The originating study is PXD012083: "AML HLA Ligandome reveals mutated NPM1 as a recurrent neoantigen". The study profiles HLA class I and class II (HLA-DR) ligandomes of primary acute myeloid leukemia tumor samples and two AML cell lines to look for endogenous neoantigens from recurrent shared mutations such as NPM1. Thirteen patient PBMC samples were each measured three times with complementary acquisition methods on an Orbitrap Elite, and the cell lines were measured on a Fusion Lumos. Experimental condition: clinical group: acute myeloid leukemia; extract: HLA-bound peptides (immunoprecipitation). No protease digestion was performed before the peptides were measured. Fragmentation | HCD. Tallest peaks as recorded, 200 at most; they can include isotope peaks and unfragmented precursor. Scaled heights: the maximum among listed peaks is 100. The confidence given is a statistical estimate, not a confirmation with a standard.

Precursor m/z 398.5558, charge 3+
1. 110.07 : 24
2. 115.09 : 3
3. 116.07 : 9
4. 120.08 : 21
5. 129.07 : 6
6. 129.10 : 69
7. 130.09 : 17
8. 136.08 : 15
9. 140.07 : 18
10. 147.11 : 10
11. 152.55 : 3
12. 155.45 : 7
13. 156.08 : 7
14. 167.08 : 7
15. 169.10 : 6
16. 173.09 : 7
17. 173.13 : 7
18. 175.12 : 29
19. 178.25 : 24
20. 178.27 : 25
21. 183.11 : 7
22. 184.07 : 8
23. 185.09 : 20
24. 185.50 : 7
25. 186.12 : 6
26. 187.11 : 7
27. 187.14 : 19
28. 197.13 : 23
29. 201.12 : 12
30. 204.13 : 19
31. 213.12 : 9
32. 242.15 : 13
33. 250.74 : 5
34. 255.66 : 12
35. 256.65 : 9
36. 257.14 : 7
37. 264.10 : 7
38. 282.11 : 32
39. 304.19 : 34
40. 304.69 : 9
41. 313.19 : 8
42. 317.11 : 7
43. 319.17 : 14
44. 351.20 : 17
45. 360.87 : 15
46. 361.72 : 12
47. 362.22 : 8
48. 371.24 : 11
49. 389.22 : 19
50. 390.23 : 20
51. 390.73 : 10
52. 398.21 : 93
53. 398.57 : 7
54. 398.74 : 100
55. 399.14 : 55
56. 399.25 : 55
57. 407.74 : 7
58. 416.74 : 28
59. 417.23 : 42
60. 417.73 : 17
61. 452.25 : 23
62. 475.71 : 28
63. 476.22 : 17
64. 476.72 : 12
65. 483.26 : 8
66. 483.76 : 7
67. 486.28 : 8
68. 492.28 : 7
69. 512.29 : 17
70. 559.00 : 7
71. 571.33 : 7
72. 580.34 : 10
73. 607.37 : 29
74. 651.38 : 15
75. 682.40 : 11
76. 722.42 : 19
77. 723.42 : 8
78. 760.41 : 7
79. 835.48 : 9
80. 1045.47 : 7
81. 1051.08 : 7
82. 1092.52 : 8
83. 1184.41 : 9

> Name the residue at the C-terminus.
Lysine (K)

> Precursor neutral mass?
The m/z less the proton mass (1.00728), all multiplied by 3, is 1192.646 Da.

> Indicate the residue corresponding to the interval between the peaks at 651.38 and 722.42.
The gap equals 71.04 and corresponds to alanine (A), which has a residue mass of 71.04.

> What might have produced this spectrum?
ETIQAAKTFGK 0.99

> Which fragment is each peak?
120.08: imm(F)
129.10: y1-H2O
130.09: y1-NH3
147.11: y1
186.12: y2-H2O
187.11: y2-NH3
204.13: y2
313.19: internal-IQA
351.20: y3
361.72: y7²⁺
362.22: y7²⁺ 13C
416.74: y8-H2O²⁺
417.23: y8-NH3²⁺
417.73: y8-NH3²⁺ 13C
452.25: y4
580.34: y5
651.38: y6
722.42: y7
723.42: y7 13C